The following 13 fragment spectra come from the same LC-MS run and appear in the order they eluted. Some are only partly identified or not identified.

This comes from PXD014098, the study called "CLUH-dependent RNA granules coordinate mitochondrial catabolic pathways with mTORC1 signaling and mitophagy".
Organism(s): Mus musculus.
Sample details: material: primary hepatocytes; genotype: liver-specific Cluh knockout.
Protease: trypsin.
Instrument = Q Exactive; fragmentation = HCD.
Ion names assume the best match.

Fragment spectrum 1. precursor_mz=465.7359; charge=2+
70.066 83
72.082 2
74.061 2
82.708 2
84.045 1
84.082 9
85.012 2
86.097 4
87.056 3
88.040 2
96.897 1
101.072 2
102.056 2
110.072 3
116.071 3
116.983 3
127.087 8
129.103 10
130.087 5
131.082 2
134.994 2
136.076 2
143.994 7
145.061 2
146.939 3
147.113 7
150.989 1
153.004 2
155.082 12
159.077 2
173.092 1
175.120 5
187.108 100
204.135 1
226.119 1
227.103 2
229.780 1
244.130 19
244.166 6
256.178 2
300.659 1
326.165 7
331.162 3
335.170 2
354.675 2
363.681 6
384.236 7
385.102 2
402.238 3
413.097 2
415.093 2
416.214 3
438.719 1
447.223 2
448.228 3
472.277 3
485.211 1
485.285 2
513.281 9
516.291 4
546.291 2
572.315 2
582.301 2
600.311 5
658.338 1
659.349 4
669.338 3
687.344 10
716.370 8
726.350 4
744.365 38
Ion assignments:
70.066  P immonium
72.082  V immonium
84.045  Q-NH3 immonium
101.072  Q immonium
127.087  internal GP-CO
145.061  internal SG
155.082  internal GP
187.108  y2
226.119  y3-H2O
244.130  y3
256.178  b2
300.659  b5++
331.162  y4
335.170  b6-H2O++
363.681  b7-H2O++
384.236  b3
485.285  a4
513.281  b4
572.315  a5
582.301  b5-H2O
600.311  b5
659.349  a6
669.338  b6-H2O
687.344  b6
716.370  a7
726.350  b7-H2O
744.365  b7
Peptide: RVQQ(+0.98)SSGPA
How sure: 95%
Intensity explained: 71%
Protein match: Mitochondrial import inner membrane translocase subunit Tim10 (Timm10, P62073)
Protein's organism: Mus musculus

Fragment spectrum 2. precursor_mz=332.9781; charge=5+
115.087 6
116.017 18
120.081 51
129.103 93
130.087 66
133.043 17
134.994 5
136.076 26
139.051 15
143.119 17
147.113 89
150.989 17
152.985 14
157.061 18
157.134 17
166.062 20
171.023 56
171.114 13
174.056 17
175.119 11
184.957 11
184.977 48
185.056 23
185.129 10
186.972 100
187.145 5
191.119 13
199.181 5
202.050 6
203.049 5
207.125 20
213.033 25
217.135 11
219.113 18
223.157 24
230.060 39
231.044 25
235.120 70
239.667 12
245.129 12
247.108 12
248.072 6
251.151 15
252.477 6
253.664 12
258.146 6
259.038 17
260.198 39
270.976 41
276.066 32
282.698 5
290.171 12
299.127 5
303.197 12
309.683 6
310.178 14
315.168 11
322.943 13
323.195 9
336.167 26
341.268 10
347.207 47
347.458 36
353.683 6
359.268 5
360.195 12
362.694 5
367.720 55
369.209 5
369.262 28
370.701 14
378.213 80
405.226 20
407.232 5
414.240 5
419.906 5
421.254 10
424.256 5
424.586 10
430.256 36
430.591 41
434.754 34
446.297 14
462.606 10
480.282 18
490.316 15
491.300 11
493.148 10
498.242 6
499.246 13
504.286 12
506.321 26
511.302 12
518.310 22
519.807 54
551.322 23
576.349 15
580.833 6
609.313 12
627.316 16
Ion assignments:
129.103  y1-H2O
130.087  y1-NH3
133.043  a1
147.113  y1
248.072  a2
252.477  y6+++
258.146  y2-H2O
276.066  b2
290.171  y7+++
309.683  y5++
369.209  y6-H2O++
378.213  y6++
405.226  internal PHIG
421.254  internal HIGL
430.256  y11+++
430.591  y11+++ isotope
434.754  y7++
462.606  y12+++
491.300  y8++
518.310  internal PHIGL
519.807  y9++
576.349  y10++
Peptide: C(+57.02)DPHIGLLHR(+28.03)GTEK
How sure: 85%
Intensity explained: 31%
Protein match: NADH dehydrogenase [ubiquinone] iron-sulfur protein 2, mitochondrial (Ndufs2, Q91WD5)
Protein's organism: Mus musculus

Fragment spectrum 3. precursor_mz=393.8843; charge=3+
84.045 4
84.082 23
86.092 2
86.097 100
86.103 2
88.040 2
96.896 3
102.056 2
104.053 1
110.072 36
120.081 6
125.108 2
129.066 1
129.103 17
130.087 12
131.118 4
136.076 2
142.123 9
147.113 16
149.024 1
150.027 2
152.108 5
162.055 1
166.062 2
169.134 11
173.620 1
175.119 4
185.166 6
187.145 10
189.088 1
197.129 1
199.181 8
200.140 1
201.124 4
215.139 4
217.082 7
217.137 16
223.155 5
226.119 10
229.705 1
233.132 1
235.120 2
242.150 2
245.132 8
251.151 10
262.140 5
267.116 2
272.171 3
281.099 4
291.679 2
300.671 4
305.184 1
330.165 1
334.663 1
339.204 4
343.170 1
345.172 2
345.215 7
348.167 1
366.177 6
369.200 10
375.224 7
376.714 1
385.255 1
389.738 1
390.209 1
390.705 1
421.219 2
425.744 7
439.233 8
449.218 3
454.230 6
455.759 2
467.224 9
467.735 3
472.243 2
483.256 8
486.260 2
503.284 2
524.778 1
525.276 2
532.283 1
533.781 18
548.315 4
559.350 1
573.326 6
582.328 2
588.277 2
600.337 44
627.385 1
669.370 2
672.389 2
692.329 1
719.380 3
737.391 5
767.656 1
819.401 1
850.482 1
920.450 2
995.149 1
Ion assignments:
84.045  Q-NH3 immonium
84.082  K-NH3 immonium
86.097  L/I immonium
88.040  D immonium
110.072  H immonium
129.103  y1-H2O
130.087  y1-NH3
147.113  y1
187.145  a2
189.088  internal TD-CO
197.129  b2-H2O
215.139  b2
217.082  internal TD
223.155  internal LH-CO
226.119  internal PQ
235.120  internal HP
242.150  internal QL
251.151  internal LH
262.140  y2
300.671  y5++
330.165  b3
339.204  internal PQL
366.177  internal DLH
369.200  y6++
375.224  y3
425.744  y7++
454.230  internal PQLD
467.224  internal TDLH
483.256  y8++
486.260  y4-NH3
503.284  y4
524.778  y9-H2O++
533.781  y9++
582.328  y5-H2O
600.337  y5
719.380  y6-H2O
737.391  y6
850.482  y7
Peptide: LTDLHPQLDK
How sure: 99%
Intensity explained: 70%
Protein match: L-gulonolactone oxidase (Gulo, P58710)
Protein's organism: Mus musculus
Termini: one end was not made by the enzyme

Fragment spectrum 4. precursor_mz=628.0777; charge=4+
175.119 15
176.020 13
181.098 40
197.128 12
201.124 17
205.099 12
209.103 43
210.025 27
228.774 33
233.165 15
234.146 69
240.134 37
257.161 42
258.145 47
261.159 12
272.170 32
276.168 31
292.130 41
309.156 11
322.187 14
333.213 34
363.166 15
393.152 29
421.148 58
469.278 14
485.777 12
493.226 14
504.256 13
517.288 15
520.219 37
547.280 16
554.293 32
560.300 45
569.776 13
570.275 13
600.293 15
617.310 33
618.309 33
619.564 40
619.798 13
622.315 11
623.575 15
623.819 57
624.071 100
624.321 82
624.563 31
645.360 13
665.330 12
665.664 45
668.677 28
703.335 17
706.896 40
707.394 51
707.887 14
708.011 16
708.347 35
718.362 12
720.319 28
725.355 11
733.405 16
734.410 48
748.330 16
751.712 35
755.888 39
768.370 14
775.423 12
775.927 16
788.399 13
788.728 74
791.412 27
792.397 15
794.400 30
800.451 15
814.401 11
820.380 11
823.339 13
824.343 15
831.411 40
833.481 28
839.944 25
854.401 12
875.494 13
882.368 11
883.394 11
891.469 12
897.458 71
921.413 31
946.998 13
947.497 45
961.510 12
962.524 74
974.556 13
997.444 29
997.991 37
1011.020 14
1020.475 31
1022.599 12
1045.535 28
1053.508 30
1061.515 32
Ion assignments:
240.134  b2-NH3
257.161  b2
258.145  y2-NH3
309.156  b5++
517.288  y13+++
560.300  y14+++
617.310  b5
622.315  b16+++
623.575  p-H2O++++
623.819  p-NH3++++
624.071  p-NH3++++ isotope
624.321  p-NH3++++ 2nd isotope
645.360  y5
665.330  b17+++
706.896  y12++
707.394  y12++ isotope
708.011  b18+++
708.347  b18+++ isotope
751.712  y19+++
775.423  y13++
775.927  y13++ isotope
788.399  b20+++
794.400  y20+++
831.411  b7
839.944  y14++
897.458  y15++
946.998  y16++
1011.020  y17++
1061.515  b18++
Peptide: KQTMQVDEHARPQTTLEQLQK
How sure: 99%
Intensity explained: 35%
Protein match: 3-ketoacyl-CoA thiolase, mitochondrial (Acaa2, Q8BWT1)
Protein's organism: Mus musculus
Termini: one end was not made by the enzyme

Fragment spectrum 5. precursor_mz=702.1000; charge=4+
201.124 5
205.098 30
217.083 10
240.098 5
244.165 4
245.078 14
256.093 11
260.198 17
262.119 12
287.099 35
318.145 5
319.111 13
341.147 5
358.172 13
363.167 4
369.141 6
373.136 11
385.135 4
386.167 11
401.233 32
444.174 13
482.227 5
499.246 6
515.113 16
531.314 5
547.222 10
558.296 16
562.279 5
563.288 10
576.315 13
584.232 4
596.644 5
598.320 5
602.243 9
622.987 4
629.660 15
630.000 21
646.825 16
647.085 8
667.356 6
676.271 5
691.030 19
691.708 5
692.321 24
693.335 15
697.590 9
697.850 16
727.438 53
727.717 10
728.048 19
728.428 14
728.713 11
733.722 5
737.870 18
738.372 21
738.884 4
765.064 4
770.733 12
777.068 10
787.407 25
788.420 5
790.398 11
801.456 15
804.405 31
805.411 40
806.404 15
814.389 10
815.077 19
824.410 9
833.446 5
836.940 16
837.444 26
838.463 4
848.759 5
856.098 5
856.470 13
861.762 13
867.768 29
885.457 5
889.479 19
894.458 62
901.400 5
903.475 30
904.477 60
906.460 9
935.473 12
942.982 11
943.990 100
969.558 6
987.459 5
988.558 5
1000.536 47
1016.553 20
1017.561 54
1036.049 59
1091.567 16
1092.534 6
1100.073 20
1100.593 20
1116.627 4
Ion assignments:
205.098  b2
217.083  internal TD
245.078  internal DE
260.198  y2
262.119  b3
363.167  b4
373.136  internal DEQ
401.233  y6++
444.174  internal DEQA
558.296  y14+++
596.644  y15+++
629.660  y16+++
630.000  y16+++ isotope
667.356  y17+++
691.030  y18+++
697.590  p-H2O++++
697.850  p-NH3++++
733.722  y19+++
737.870  y12++
738.372  y12++ isotope
787.407  y13++
801.456  y6
815.077  y21+++
836.940  y14++
837.444  y14++ isotope
848.759  y22+++
867.768  y23+++
885.457  y15-H2O++
894.458  y15++
901.400  b9-H2O
935.473  y16-NH3++
943.990  y16++
1000.536  y17++
1036.049  y18++
1091.567  y19-NH3++
1100.073  y19++
Peptide: GFGTDEQAIVDVVSNRSNDQRQQ(+0.98)IK
How sure: 35%
Competing matches: GFGTDEQAIVDVVSNRSNDQRQ(+0.98)QIK (30%); GFGTDEQAIVDVVSNRSNDQ(+0.98)RQQIK (30%)
The doubt is over which residue is modified.
Protein match: Annexin A7 (Anxa7, Q07076)
Protein's organism: Mus musculus

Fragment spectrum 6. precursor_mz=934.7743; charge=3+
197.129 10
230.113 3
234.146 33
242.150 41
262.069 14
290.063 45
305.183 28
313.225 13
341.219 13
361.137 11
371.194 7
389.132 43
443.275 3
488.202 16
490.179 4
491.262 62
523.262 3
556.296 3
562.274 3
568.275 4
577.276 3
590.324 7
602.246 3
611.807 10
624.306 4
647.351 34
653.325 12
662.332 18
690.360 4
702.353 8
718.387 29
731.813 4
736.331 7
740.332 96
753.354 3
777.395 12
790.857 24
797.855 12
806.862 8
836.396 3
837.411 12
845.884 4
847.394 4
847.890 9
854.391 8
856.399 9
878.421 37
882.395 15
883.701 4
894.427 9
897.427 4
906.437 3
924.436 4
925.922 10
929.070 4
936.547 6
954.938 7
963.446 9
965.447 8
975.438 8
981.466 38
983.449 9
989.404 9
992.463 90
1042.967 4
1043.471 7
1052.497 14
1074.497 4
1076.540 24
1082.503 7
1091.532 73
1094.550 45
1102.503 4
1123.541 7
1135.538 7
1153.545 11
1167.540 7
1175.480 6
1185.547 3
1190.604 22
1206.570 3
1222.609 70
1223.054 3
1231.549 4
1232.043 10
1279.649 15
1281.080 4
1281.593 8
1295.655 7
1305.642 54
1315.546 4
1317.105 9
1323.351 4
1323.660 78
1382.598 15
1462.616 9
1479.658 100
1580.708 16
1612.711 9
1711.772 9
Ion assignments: no assignments
Peptide: none found

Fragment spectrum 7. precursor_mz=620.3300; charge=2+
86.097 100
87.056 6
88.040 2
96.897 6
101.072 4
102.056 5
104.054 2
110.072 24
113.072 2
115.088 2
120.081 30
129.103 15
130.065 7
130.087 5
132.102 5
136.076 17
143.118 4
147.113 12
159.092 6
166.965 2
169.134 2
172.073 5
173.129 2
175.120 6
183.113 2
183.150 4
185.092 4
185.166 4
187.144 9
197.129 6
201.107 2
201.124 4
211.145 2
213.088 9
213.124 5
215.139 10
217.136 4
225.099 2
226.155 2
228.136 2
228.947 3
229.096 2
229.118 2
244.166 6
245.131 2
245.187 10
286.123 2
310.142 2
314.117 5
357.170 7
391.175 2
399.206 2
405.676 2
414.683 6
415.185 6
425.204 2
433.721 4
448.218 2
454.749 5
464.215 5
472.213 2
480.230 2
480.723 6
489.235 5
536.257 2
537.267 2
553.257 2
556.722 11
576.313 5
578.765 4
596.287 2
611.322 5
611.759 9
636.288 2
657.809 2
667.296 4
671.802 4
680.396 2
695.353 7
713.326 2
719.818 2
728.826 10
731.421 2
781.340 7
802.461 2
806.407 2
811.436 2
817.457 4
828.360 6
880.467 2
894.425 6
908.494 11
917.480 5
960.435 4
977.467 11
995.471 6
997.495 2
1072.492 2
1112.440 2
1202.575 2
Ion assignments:
86.097  L/I immonium
87.056  a1
104.054  M immonium
110.072  H immonium
132.102  y1
172.073  b2
228.136  internal GGL
229.096  b3
245.187  y2
391.175  b8++
399.206  b5
489.235  b10-H2O++
536.257  b6
611.322  p-H2O++
667.296  b7
781.340  b8
880.467  y8-H2O
894.425  b9
977.467  b10-H2O
995.471  b10
Peptide: NGGLGHMNITLL
How sure: 90%
Intensity explained: 36%
Termini: one end was not made by the enzyme

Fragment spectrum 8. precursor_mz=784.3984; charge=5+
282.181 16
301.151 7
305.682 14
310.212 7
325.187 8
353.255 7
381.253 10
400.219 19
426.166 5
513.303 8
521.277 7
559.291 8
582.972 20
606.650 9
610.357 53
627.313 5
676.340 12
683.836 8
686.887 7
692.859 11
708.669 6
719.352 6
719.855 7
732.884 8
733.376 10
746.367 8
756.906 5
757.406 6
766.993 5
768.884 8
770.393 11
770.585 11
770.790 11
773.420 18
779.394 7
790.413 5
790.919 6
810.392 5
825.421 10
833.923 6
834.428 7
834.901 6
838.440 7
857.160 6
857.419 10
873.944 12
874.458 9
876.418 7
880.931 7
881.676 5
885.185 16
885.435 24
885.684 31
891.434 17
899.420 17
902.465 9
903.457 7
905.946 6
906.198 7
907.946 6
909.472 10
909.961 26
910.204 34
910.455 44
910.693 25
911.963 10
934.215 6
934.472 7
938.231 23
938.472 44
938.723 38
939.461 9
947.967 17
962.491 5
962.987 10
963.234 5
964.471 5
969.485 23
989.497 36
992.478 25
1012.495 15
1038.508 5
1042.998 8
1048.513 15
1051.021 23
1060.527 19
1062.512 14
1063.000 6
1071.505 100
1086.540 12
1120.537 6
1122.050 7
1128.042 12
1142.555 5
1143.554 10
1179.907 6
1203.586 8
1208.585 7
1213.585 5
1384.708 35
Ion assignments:
282.181  b3
301.151  y3
305.682  y6++
310.212  internal PLV
325.187  internal PNL
353.255  a4
381.253  b4
400.219  y4
426.166  internal YDF
513.303  y5
559.291  y15+++
582.972  b16+++
606.650  b17+++
610.357  y6
686.887  b13++
692.859  y13++
756.906  y14++
757.406  y14++ isotope
773.420  y7
838.440  y15++
873.944  b16++
885.435  y8-NH3
902.465  y8
903.457  y16-NH3++
909.472  b17++
911.963  y16++
969.485  y17++
989.497  y9
1048.513  b19++
1051.021  y18++
1060.527  y10
1086.540  y19++
1122.050  b20++
1143.554  y20++
1179.907  y31+++
1203.586  b21++
1384.708  y13
Peptide: APLVLEQGLRGTHMENAYDFYKPNLASEYPLVD(-18.01)GK
How sure: 85%
Intensity explained: 38%
Protein match: Hydroxymethylglutaryl-CoA synthase, mitochondrial (Hmgcs2, P54869)
Protein's organism: Mus musculus

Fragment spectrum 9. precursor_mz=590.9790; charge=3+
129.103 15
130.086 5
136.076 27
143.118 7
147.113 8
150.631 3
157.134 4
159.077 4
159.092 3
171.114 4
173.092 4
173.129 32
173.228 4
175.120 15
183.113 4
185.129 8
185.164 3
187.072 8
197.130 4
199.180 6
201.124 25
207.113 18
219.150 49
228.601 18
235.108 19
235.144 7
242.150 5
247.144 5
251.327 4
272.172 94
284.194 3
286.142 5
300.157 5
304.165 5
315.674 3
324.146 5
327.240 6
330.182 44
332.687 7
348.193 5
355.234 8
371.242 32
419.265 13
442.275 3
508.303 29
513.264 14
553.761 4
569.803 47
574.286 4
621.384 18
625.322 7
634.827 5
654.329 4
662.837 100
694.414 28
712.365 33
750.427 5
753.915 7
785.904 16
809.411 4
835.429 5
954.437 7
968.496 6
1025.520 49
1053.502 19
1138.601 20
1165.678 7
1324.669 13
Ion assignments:
143.118  internal LG-CO
159.077  internal GE-CO
159.092  W immonium
171.114  internal LG
173.129  a2
175.120  y1
183.113  b2-H2O
187.072  internal GE
197.130  internal VP
201.124  b2
207.113  internal SF-CO
219.150  internal FV-CO
235.108  internal SF
247.144  internal FV
272.172  y2
286.142  internal VGE
300.157  internal GEL
304.165  internal FVG
330.182  b3-H2O
348.193  b3
371.242  y3
508.303  y4
513.264  y8++
569.803  y9++
621.384  y5
625.322  y10-H2O++
654.329  y11-NH3++
662.837  y11++
712.365  y12++
750.427  y6
785.904  y13++
968.496  y7
1025.520  y8
1138.601  y9
1324.669  y11
Peptide: LSFVGELGW(+31.99)ELHVPR
How sure: 90%
Intensity explained: 74%
Protein match: Sarcosine dehydrogenase, mitochondrial (Sardh, Q99LB7)
Protein's organism: Mus musculus

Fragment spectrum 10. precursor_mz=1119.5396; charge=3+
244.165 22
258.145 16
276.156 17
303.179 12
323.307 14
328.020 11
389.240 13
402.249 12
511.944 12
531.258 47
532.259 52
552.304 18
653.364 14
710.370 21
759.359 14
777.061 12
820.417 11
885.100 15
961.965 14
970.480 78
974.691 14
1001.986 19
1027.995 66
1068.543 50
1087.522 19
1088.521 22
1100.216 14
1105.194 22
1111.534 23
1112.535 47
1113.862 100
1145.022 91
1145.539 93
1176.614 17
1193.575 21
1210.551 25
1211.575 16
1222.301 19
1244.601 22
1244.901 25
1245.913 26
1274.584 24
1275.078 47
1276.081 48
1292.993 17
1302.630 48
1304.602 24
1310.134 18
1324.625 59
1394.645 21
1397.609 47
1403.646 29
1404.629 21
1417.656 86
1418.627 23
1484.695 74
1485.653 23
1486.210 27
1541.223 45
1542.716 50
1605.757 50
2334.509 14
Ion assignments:
258.145  y2-H2O
276.156  y2
389.240  y3
552.304  y4
710.370  y6
961.965  y18-NH3++
970.480  y18++
1001.986  b19++
1027.995  y19++
1068.543  y9
1087.522  b21++
1088.521  b10
1113.862  p-NH3+++
1145.022  b22++
1210.551  b23++
1274.584  b24++
1275.078  b24++ isotope
1302.630  b12
1394.645  b27-NH3++
1417.656  b13
1484.695  b28++
1541.223  b29++
1605.757  b30++
Peptide: C(+39.99)IRFASEIAGVDDLGTTGRGNDMQVGTYIEK
How sure: 35%

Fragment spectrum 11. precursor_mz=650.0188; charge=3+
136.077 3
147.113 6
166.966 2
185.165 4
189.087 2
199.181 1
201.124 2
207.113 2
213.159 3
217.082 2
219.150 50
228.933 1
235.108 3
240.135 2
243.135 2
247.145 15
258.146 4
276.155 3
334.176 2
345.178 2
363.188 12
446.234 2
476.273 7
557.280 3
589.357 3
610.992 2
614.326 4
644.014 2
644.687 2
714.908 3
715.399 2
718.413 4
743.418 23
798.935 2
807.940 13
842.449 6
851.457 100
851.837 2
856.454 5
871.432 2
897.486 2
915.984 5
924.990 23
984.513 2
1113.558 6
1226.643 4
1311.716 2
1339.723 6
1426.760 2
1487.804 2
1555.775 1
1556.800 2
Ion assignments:
147.113  y1
189.087  internal SE-CO
201.124  internal LS
207.113  internal FS-CO
217.082  internal SE
219.150  a2
235.108  internal FS
243.135  internal IE
247.145  b2
258.146  y2-H2O
276.155  y2
334.176  b3
345.178  y3-H2O
363.188  y3
476.273  y4
589.357  y5
644.014  p-H2O+++
714.908  y12++
743.418  y13++
798.935  y14-H2O++
807.940  y14++
842.449  y15-H2O++
851.457  y15++
915.984  y16-H2O++
924.990  y16++
Peptide: VFSEGEAQRLIEILSEK
How sure: 99%
Intensity explained: 81%
Protein match: Ribosome-binding protein 1 (Rrbp1, Q99PL5)
Protein's organism: Mus musculus
Termini: one end was not made by the enzyme

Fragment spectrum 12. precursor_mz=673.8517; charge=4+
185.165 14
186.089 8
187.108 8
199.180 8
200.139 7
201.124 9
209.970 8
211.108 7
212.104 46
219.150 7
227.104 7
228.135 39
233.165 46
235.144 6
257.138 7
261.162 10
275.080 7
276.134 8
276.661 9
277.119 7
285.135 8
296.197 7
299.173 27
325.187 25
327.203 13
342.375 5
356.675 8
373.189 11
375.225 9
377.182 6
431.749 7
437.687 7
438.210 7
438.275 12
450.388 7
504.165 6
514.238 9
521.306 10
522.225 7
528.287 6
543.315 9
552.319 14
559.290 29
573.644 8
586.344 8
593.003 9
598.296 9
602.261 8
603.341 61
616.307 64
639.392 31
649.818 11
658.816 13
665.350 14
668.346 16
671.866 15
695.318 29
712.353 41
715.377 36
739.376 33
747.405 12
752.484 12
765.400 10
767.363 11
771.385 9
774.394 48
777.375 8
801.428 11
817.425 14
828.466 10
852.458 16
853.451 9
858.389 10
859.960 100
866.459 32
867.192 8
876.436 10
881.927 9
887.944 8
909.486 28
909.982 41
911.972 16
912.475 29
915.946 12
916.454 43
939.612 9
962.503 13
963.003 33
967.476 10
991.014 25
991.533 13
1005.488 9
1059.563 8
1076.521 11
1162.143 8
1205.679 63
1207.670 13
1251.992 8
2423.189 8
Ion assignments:
212.104  b2
325.187  b3
377.182  internal TQF
438.275  b4
552.319  b5
573.644  y14+++
603.341  y10++
671.866  y11++
695.318  b6-NH3
712.353  b6
858.389  b7-NH3
859.960  y14++
909.486  y15++
909.982  y15++ isotope
991.014  y16++
1205.679  y10
Peptide: PNILNC(+57.02)YVTQFHPPHIEIQMLK
How sure: 90%
Intensity explained: 31%
Protein match: Beta-2-microglobulin (B2m, P01887)
Protein's organism: Mus musculus

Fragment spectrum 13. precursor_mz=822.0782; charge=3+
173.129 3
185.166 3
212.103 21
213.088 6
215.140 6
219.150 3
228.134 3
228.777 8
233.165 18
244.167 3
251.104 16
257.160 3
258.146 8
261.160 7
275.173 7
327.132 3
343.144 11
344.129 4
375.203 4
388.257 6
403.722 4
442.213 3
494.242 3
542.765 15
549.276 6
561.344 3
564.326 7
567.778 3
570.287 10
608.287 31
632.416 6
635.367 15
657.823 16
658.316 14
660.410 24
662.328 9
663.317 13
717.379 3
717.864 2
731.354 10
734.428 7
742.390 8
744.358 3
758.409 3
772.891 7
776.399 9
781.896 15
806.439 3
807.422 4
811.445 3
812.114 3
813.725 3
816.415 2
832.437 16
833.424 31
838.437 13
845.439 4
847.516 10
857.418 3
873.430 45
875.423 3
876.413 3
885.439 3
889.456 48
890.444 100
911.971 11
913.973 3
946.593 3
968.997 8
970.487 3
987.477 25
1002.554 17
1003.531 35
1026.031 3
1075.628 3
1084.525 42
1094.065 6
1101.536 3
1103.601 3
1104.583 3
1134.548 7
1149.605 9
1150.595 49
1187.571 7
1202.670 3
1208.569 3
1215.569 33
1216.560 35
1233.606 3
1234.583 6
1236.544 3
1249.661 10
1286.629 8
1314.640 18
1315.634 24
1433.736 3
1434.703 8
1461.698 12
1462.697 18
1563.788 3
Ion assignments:
212.103  internal PN
228.134  internal IGG
233.165  internal FI-CO
251.104  a2
257.160  y2-H2O
258.146  y2-NH3
261.160  internal FI
275.173  y2
343.144  internal MPN
375.203  internal FIGG
388.257  y3
442.213  internal PNMV
542.765  b9++
608.287  b10++
657.823  b11++
663.317  y5
731.354  b12++
742.390  b6
776.399  y6
816.415  b14++
833.424  y7
845.439  a7
873.430  b7
890.444  y8
970.487  b8
1003.531  y9
1084.525  b9
1150.595  y10
1187.571  a10
1215.569  b10
1249.661  y11
1314.640  b11
1315.634  b11 isotope
1461.698  b12
1462.697  b12 isotope
Peptide: DYPRPIMPNMVFIGGIN(+0.98)C(+57.02)LQK
How sure: 95%
Intensity explained: 58%